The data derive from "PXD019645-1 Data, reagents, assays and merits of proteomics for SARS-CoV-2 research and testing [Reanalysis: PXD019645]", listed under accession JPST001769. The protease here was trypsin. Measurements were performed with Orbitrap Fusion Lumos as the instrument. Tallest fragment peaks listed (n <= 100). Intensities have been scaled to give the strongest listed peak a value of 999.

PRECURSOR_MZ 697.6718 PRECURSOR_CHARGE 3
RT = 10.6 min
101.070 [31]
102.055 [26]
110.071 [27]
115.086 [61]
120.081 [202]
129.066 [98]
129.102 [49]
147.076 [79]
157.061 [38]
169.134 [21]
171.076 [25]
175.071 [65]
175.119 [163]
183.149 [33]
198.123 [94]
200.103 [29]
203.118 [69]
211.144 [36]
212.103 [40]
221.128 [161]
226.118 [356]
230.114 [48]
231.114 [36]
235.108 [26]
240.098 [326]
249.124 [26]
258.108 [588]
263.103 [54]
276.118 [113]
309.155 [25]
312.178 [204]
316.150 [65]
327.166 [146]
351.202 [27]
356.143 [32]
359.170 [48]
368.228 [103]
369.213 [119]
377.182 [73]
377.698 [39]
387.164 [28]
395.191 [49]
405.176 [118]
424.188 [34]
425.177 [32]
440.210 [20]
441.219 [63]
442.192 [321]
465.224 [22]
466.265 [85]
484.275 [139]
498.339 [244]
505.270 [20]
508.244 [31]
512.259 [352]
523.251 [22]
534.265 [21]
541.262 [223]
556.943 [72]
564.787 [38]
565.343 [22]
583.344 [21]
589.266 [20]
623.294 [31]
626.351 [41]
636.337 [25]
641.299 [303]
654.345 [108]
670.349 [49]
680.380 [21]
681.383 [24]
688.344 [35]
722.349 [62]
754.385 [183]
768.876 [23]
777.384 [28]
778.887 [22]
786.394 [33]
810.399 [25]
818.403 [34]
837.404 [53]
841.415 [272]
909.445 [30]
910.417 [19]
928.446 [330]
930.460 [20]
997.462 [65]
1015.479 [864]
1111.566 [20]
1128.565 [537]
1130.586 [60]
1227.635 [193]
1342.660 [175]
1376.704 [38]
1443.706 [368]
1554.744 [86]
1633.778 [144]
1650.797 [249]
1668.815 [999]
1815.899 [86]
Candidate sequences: {"SSTFPQTDVLSSSLEAEHR": "high"}
Elemental formula: C88H139N25O34; Monoisotopic mass: 2089.9916 Da; Mass error: +0.9 ppm; Bonds covered: 17 of 18; Neutral mass: 2089.994 Da; Stretches of unproven order: none
Fragment annotation: imm(Q) 101.070, imm(E) 102.055, imm(H) 110.071, imm(F) 120.081, a_2+ 147.076, b_2-H2O+ 157.061, b_2+ 175.071, y_1+ 175.119, int. PQ-CO 198.123, int. QT-H2O 212.103, int. TF-CO 221.128, int. PQ 226.118, int. QT 230.114, int. TF-H2O 231.114, int. TF 249.124, b_3-H2O+ 258.108, b_3+ 276.118, int. PQT-H2O 309.155, y_2+ 312.178, int. TDV 316.150, int. PQT 327.166, y_6++ 377.698, b_4-H2O+ 405.176, y_3-NH3+ 424.188, y_3+ 441.219, int. PQTD 442.192, y_9++ 508.244, y_4+ 512.259, int. PQTDV 541.262, y_10++ 564.787, y_5-H2O+ 623.294, y_5+ 641.299, int. PQTDVL 654.345, y_13++ 722.349, y_6+ 754.385, y_14-H2O++ 777.384, y_14++ 786.394, y_7+ 841.415, y_8+ 928.446, y_9-H2O+ 997.462, y_9+ 1015.479, y_10+ 1128.565, y_11+ 1227.635, y_12+ 1342.660, y_13+ 1443.706, y_14-NH3+ 1554.744, b_16-NH3+ 1633.778, b_16+ 1650.797, y_15+ 1668.815, y_16+ 1815.899